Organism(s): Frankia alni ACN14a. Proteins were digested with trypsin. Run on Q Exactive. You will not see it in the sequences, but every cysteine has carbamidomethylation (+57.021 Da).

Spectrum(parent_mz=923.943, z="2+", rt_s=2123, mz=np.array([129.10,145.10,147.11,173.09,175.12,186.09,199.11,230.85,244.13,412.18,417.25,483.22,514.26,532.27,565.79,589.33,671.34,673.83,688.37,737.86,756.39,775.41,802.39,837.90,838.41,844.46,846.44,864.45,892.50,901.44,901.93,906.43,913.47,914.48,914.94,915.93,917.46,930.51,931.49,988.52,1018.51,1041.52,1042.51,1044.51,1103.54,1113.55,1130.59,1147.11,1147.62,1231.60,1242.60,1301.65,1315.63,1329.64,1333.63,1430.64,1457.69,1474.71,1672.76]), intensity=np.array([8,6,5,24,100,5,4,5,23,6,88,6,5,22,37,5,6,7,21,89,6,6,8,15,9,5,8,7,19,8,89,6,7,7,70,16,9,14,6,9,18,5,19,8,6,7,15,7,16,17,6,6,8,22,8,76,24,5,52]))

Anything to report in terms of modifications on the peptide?
None to report.

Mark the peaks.
y1 +R 175.12, y3 +IE 417.25, y4 +D 532.27, y5 +R 688.37, y7 +LE 930.51, y9 +AE 1130.59, y9++ 565.79, y11++ +SE 673.83, y13 +GA 1474.71, y13++ 737.86, y14++ +E 802.39, y15++ +A 837.90, b2 +TA 173.09, b3 +A 244.13, b13 1315.63, b14 +D 1430.64, b16 +IE 1672.76, y4-H2O 514.26, y5-NH3 671.34, y7-NH3 913.47, y8-H2O 1041.52, y8-NH3 1042.51, y9-NH3 1113.55, y10-NH3 1242.60, y11-NH3 1329.64, y13-NH3 1457.69, b5-H2O 412.18, b6-H2O 483.22, a2 145.10, p-H2O++ 914.94, y7-NH3 isotope 914.48

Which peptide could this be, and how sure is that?
- TAAEGASEAELERDIER | confident, 99%

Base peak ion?
Ion y1 is the peak at m/z 175.12: the last residue (R), charge 1+.